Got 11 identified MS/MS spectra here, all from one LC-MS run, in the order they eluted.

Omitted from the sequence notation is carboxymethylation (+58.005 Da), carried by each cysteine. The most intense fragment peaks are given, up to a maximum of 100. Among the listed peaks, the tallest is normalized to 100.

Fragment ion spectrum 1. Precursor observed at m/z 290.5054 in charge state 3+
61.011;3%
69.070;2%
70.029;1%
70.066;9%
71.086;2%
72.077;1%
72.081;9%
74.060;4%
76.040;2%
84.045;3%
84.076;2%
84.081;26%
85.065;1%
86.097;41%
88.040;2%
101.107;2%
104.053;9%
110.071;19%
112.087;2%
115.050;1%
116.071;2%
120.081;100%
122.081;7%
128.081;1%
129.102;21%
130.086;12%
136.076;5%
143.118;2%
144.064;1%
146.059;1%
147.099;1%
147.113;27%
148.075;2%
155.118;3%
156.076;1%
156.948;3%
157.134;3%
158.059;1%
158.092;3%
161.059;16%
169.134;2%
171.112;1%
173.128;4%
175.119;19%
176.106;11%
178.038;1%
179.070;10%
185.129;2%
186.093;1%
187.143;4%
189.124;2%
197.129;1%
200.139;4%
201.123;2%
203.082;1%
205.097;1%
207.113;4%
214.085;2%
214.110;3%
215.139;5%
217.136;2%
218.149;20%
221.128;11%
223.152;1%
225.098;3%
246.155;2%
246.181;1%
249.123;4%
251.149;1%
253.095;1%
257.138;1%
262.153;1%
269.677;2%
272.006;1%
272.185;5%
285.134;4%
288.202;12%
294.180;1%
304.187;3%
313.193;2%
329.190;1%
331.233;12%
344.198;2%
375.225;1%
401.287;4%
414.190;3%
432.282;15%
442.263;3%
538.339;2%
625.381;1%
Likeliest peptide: MISHIIR
Probability: 0.95
Also possible: none
Modified residues: none; Backbone bonds with an ion: 5 of 6
Fragment assignments: {"86.097": "imm(L/I)", "110.071": "imm(H)", "175.119": "y1", "288.202": "y2", "104.053": "imm(M)", "401.287": "y3", "304.187": "y5-H2O²⁺", "158.092": "y1-NH3", "313.193": "y5²⁺", "269.677": "y4²⁺", "112.087": "imm(R-NH3)", "538.339": "y4", "217.136": "a2", "625.381": "y5"}

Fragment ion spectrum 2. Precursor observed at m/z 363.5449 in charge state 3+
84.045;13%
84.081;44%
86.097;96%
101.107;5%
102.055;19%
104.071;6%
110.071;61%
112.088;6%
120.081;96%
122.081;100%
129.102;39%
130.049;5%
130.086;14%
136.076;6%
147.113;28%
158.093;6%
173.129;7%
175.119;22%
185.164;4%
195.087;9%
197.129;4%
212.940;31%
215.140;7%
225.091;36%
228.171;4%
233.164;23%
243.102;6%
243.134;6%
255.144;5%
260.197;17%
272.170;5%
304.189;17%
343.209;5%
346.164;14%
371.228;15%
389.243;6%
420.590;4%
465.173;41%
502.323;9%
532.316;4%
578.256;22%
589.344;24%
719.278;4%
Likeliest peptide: EIKELSELK
Probability: 0.95
Also possible: none
Modified residues: none; Backbone bonds with an ion: 5 of 8
Fragment assignments: {"86.097": "imm(L/I)", "84.081": "imm(K-NH3)", "129.102": "y1-H2O", "147.113": "y1", "102.055": "a1", "260.197": "y2", "371.228": "b3", "130.086": "y1-NH3", "84.045": "imm(E-H2O)", "215.140": "a2", "243.134": "b2", "389.243": "y3", "101.107": "imm(K)"}

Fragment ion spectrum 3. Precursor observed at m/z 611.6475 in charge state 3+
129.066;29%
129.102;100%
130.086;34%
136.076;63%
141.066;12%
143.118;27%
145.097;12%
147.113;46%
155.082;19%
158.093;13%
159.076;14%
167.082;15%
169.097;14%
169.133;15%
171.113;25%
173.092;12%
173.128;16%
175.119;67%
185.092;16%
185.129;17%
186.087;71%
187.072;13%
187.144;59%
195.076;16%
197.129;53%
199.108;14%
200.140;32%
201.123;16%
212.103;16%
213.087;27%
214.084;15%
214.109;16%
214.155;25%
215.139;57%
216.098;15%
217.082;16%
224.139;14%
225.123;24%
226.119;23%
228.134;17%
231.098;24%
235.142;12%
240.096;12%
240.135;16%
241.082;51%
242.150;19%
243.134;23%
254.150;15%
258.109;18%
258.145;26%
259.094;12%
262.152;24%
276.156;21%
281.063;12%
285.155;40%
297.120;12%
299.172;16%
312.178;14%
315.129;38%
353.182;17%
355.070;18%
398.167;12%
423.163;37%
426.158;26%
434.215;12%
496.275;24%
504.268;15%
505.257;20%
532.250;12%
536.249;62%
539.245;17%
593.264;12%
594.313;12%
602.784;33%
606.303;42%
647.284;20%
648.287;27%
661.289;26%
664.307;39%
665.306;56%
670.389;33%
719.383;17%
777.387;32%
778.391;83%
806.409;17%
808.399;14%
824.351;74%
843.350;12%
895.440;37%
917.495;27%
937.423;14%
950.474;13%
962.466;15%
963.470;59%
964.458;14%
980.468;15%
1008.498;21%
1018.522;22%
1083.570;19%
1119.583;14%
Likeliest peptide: QLQESQTTGDLKVEEK
Probability: 0.90
Also possible: none
Modified residues: none; Backbone bonds with an ion: 7 of 15; Taxon: Callithrix jacchus
Fragment assignments: {"129.102": "y1-H2O", "147.113": "y1", "130.086": "y1-NH3", "917.495": "y8", "258.145": "y2-H2O", "214.155": "a2", "225.123": "b2-NH3", "1018.522": "y9", "276.156": "y2", "242.150": "b2", "353.182": "b3-NH3", "504.268": "y4", "1119.583": "y10", "224.139": "b2-H2O"}
Further peaks fit a co-eluting peptide: EEGQLQLCSR, charge 2, m/z 610.78; its peaks: y1 175.119, b2 259.094, y2 262.152, y3 423.163, y4 536.249, y5 664.307, y6 777.387, y8 962.466

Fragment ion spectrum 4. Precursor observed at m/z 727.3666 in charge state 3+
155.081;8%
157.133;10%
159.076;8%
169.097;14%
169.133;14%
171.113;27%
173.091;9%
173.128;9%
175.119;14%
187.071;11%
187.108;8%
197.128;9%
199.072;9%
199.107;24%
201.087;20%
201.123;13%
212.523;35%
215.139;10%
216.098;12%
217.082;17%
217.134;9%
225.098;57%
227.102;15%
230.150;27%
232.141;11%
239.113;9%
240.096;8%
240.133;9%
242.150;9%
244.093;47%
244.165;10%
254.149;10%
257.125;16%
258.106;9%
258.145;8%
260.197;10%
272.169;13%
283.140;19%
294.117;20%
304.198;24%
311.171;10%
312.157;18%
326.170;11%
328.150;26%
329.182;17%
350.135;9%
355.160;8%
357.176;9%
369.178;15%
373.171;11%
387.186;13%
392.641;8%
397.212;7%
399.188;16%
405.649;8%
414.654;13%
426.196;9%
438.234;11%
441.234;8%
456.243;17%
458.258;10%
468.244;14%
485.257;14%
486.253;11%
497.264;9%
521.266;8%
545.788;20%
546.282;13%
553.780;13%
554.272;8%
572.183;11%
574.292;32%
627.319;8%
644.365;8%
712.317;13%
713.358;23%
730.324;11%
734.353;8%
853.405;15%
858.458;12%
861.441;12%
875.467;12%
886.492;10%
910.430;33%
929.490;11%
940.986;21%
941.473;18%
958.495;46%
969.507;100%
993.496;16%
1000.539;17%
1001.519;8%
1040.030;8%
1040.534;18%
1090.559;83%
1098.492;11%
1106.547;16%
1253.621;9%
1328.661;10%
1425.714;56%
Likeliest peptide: GDALSLQQNYPPVQEHQQK
Probability: 0.90
Also possible: none
Modified residues: none; Backbone bonds with an ion: 5 of 18; Taxon: Callithrix jacchus
Fragment assignments: {"1090.559": "y9", "244.093": "b3", "910.430": "b9-NH3", "545.788": "y9²⁺", "329.182": "a4", "993.496": "y8", "216.098": "a3", "326.170": "y5-H2O²⁺", "497.264": "y8²⁺", "1253.621": "y10", "426.196": "b5-H2O", "357.176": "b4", "627.319": "y10²⁺", "258.145": "y2-NH3"}

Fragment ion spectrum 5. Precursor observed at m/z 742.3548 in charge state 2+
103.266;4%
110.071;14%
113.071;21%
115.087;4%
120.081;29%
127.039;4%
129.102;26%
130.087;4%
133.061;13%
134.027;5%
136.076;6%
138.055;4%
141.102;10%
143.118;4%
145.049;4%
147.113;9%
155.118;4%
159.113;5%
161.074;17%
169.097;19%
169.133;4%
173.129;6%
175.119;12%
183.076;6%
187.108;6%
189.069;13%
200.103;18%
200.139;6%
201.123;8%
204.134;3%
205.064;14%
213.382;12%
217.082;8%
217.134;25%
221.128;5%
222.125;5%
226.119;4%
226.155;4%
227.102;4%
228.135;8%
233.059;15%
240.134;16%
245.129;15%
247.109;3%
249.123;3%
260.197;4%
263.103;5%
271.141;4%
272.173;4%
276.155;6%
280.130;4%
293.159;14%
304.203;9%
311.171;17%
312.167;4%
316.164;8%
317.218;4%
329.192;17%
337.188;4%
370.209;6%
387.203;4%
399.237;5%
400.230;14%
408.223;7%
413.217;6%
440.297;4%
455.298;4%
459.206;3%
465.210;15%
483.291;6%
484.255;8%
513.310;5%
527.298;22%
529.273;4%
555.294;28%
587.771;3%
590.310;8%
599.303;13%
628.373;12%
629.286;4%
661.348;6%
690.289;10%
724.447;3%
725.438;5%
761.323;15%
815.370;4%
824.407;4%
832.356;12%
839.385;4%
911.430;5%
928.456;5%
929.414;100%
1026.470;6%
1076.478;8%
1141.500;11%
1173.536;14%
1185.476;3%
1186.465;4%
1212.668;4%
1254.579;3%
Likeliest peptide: (-17.03)-QKAPFPAACEAPGR
Probability: 0.99
Also possible: none
Modified residues: cyclisation to pyroglutamate on the N-terminus; Backbone bonds with an ion: 11 of 13; Taxon: Callithrix jacchus
Fragment assignments: {"929.414": "y9", "120.081": "imm(F)", "555.294": "b5", "527.298": "a5", "311.171": "b3", "329.192": "y3", "240.134": "b2", "465.210": "y9²⁺", "761.323": "y7", "400.230": "y4", "1173.536": "y11", "293.159": "b3-H2O", "832.356": "y8", "175.119": "y1", "690.289": "y6", "484.255": "PFPAA internal", "1076.478": "y10", "316.164": "APF internal", "408.223": "b4", "413.217": "APFP internal", "222.125": "b2-H2O", "529.273": "y5", "312.167": "y3-NH3", "387.203": "FPAA internal", "226.119": "APG internal"}

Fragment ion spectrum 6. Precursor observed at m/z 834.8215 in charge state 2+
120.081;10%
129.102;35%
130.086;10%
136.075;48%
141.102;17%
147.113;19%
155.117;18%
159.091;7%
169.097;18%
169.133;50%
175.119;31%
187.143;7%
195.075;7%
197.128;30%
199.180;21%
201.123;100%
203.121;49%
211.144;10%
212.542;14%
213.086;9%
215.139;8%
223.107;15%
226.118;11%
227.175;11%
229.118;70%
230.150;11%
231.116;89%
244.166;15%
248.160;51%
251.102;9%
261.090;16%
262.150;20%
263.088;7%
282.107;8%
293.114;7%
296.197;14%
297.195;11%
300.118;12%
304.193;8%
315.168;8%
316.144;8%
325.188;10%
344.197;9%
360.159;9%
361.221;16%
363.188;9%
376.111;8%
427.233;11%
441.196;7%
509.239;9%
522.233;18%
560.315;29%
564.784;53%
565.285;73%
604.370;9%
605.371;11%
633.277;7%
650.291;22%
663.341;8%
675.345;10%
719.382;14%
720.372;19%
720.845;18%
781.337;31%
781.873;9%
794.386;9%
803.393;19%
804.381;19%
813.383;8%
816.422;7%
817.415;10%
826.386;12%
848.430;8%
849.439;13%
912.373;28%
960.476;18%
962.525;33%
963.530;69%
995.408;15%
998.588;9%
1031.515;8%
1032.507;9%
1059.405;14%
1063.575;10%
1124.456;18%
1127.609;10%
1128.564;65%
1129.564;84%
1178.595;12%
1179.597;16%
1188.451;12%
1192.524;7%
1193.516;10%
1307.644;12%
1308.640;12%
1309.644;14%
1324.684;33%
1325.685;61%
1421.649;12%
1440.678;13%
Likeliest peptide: ETSYEM(+15.99)MMQCVSR
Probability: 0.90
Also possible: none
Modified residues: oxidation on M6; Backbone bonds with an ion: 9 of 12
Fragment assignments: {"136.075": "imm(Y)", "781.337": "y6", "175.119": "y1", "912.373": "y7", "650.291": "y5", "262.150": "y2", "522.233": "y4", "1124.456": "y9-CH4SO", "361.221": "y3", "995.408": "y8-CH4SO", "1059.405": "y8", "1188.451": "y9", "300.118": "b3-H2O", "213.086": "b2-H2O"}

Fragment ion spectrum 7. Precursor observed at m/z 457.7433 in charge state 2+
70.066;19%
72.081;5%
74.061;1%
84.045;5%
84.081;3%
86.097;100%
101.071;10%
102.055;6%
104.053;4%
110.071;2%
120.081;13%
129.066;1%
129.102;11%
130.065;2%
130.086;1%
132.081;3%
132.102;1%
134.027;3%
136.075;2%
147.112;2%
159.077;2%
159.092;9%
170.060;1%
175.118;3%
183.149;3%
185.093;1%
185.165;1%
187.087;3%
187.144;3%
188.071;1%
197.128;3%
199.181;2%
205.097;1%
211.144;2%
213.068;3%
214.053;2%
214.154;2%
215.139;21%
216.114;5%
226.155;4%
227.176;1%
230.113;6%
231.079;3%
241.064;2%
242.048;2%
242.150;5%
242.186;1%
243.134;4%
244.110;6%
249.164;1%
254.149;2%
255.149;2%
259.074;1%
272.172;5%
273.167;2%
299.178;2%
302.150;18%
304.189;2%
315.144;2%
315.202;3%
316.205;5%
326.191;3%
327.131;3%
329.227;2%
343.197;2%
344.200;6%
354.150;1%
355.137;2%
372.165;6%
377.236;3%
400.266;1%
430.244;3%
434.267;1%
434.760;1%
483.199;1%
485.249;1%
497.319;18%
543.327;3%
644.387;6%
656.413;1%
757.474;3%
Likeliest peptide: PLCLSPAR
Probability: 0.85
Also possible: something else (prob. 0.15)
Modified residues: only the fixed ones; Backbone bonds with an ion: 4 of 7
Fragment assignments: {"86.097": "imm(L/I)", "70.066": "imm(P)", "372.165": "b3", "272.172": "y5²⁺", "430.244": "y4", "183.149": "a2", "543.327": "y5", "175.118": "y1", "326.191": "y3-NH3", "211.144": "b2", "485.249": "b4", "354.150": "b3-H2O"}

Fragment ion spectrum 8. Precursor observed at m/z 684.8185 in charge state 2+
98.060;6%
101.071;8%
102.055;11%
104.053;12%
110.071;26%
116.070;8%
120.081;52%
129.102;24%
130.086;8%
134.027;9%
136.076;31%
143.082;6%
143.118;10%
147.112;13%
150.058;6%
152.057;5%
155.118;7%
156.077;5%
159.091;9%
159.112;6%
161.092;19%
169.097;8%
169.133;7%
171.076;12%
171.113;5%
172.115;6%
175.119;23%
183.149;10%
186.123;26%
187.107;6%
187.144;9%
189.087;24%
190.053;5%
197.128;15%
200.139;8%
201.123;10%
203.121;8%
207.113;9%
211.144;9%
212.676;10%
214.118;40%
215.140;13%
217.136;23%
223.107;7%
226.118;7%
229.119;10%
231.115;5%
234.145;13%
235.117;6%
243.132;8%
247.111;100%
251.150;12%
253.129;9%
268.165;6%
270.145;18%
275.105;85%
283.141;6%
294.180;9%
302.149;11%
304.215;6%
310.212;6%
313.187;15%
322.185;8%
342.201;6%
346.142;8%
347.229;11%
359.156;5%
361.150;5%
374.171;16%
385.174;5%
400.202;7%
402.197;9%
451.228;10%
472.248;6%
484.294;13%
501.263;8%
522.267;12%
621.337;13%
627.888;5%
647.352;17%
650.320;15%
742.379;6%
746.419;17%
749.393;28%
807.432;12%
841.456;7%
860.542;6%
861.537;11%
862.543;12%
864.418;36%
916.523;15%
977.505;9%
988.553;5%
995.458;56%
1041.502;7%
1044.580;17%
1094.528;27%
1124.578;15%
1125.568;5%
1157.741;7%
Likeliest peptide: CLVMDVQAFER
Probability: 0.99
Also possible: none
Modified residues: only the fixed ones; Backbone bonds with an ion: 8 of 10
Fragment assignments: {"247.111": "a2", "275.105": "b2", "995.458": "y8", "120.081": "imm(F)", "864.418": "y7", "749.393": "y6", "1094.528": "y9", "175.119": "y1", "374.171": "b3", "650.320": "y5", "522.267": "y4", "104.053": "imm(M)", "102.055": "imm(E)", "451.228": "y3", "134.027": "a1", "101.071": "imm(Q)", "346.142": "VMD internal"}

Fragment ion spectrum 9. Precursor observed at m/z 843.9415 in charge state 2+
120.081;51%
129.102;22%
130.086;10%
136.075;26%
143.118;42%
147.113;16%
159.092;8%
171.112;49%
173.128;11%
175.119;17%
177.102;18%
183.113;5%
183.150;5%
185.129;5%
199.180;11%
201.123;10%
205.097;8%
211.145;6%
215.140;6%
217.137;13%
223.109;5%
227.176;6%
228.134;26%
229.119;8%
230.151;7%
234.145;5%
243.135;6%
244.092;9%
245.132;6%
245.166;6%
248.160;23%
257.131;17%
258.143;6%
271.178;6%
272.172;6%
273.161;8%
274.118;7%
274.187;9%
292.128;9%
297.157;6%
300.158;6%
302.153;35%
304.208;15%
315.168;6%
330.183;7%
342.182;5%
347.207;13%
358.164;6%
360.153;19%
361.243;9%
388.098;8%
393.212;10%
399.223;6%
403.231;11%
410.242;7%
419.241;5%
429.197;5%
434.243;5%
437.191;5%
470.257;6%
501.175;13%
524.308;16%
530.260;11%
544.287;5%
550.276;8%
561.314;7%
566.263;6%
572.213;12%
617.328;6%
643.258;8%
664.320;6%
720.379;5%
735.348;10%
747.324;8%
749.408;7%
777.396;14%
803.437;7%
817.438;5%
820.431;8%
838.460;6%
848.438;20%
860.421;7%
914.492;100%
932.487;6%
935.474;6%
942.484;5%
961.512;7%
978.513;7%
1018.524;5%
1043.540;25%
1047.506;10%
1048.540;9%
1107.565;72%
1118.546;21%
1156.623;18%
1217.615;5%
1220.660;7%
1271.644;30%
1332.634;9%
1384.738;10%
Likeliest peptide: LLQDVADEEIAAFPR
Probability: 0.90
Also possible: none
Modified residues: none; Backbone bonds with an ion: 11 of 14
Fragment assignments: {"120.081": "imm(F)", "1118.546": "y10", "175.119": "y1", "199.180": "a2", "1047.506": "y9", "393.212": "y7-H2O²⁺", "1332.634": "y12", "561.314": "y5", "803.437": "y7", "932.487": "y8", "470.257": "b4", "272.172": "y2", "227.176": "b2", "544.287": "y5-NH3", "1217.615": "y11", "419.241": "y3"}
Further peaks fit a co-eluting peptide: AVMIDLEPTVVDEVR, charge 2, m/z 843.44; its peaks: b2 171.112, y2 274.187, b3 302.153, y3 403.231, b5 530.260, y5 617.328, y7 817.438, y8 914.492, y9 1043.540, y10 1156.623, y11 1271.644, y12 1384.738

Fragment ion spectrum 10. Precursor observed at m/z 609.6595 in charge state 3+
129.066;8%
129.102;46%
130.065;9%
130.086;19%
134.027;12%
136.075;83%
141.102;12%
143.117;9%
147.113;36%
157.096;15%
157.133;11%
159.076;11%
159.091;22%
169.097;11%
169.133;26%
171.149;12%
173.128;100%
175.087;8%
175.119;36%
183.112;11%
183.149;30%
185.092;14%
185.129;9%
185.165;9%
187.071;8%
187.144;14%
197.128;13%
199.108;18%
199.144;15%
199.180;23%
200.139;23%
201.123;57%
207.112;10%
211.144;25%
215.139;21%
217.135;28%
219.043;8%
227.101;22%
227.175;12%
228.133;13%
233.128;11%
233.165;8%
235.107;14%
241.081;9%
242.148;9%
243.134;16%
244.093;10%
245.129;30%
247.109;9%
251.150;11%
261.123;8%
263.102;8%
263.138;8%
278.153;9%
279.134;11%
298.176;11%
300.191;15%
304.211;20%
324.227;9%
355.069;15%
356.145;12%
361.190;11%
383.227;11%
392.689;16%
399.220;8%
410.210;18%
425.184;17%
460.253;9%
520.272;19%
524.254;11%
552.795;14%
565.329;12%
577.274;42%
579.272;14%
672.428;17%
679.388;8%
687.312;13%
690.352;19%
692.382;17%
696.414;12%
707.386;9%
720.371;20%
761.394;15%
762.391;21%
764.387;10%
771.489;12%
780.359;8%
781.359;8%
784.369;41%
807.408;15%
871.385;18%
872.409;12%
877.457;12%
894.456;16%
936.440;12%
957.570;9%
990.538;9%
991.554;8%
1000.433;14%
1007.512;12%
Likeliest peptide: TVVVTTILESPYVM(+15.99)MK
Probability: 0.95
Also possible: TVVVTTILESPYVMM(+15.99)K (prob. 0.05)
The site of the modification is ambiguous.
Modified residues: oxidation on M14; Backbone bonds with an ion: 10 of 15
Fragment assignments, assuming the first: {"173.128": "a2", "136.075": "imm(Y)", "201.123": "b2", "129.102": "y1-H2O", "784.369": "y6", "147.113": "y1", "720.371": "y6-CH4SO", "130.086": "y1-NH3", "871.385": "y7", "425.184": "y3", "392.689": "y6²⁺", "807.408": "y7-CH4SO", "300.191": "b3", "1000.433": "y8", "687.312": "y5", "936.440": "y8-CH4SO", "696.414": "b7-H2O", "183.112": "b2-H2O", "361.190": "y3-CH4SO", "524.254": "y4", "764.387": "y13²⁺", "460.253": "y4-CH4SO", "278.153": "y2", "261.123": "y2-NH3"}

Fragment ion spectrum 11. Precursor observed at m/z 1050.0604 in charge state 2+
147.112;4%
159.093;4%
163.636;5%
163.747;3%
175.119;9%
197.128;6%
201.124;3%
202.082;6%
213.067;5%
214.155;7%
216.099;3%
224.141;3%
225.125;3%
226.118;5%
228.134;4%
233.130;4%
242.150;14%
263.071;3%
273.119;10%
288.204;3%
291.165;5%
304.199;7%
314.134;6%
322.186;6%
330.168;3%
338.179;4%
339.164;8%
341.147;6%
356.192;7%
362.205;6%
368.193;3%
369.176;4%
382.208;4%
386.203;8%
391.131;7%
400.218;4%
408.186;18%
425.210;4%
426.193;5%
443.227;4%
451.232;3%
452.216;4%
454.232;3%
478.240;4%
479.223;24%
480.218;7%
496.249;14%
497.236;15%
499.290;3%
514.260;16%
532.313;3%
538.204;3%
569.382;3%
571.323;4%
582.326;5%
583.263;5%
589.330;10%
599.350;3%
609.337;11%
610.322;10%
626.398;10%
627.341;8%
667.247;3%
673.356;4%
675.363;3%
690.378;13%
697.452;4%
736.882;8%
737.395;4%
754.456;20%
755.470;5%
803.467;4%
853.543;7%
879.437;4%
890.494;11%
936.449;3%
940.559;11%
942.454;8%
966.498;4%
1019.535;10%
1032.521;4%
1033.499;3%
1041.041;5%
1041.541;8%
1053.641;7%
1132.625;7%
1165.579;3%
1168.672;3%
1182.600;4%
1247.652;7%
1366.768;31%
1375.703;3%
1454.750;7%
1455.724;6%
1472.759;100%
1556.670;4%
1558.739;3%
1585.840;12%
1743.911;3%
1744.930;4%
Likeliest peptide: QLNSALPQDIESLTGGLAGSK
Probability: 0.90
Also possible: none
Modified residues: none; Backbone bonds with an ion: 17 of 20; Taxon: Callithrix jacchus
Fragment assignments: {"1472.759": "y15", "514.260": "b5", "497.236": "b5-NH3", "242.150": "b2", "496.249": "b5-H2O", "690.378": "y8", "1585.840": "y16", "890.494": "y10", "609.337": "b6-H2O", "610.322": "b6-NH3", "589.330": "y7", "273.119": "NSA internal", "1019.535": "y11", "339.164": "b3-NH3", "627.341": "b6", "1041.541": "p-NH3²⁺", "736.882": "y15²⁺", "386.203": "LNSA internal", "214.155": "a2", "1247.652": "y13", "1132.625": "y12", "356.192": "b3", "1454.750": "y15-H2O", "362.205": "y4", "202.082": "NS internal", "341.147": "PQD internal", "1455.724": "y15-NH3", "226.118": "PQ internal", "291.165": "y3", "426.193": "b4-NH3", "1041.041": "p-H2O²⁺", "673.356": "y8-NH3", "571.323": "y7-H2O", "803.467": "y9", "228.134": "LN internal", "443.227": "b4", "147.112": "y1", "425.210": "b4-H2O", "338.179": "b3-H2O", "330.168": "IES internal", "201.124": "SL internal", "454.232": "LPQD internal", "224.141": "b2-H2O", "532.313": "y6", "225.125": "b2-NH3", "1743.911": "y18", "599.350": "a6", "1375.703": "y14", "216.099": "TGG internal"}
Further peaks fit a co-eluting peptide: M(+15.99)DQFEGPPPNYINTYPTDLSVGAGPAILR, charge 3, m/z 1050.52; its peaks: y1 175.119, b2 263.071, y2 288.204, b3 391.131, y6 626.398, y8 754.456, y10 940.559, y11 1053.641, y12 1168.672, y14 1366.768, y17 1744.930

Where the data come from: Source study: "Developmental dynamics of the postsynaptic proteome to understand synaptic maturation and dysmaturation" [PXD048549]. The study's record names Callithrix jacchus and Mus musculus. The study tracks how the protein composition of the postsynaptic density changes during brain development in mice (2 to 12 weeks) and common marmosets (0 to 24 months) using label-free proteomics of purified postsynaptic density fractions. This dataset holds a single marmoset brain run, so it supports no within-dataset comparison. The sample: health: normal; time: adult; extract: postsynaptic density fraction. Digested with trypsin. Mass spectrometer Q Exactive HF-X, fragmentation HCD.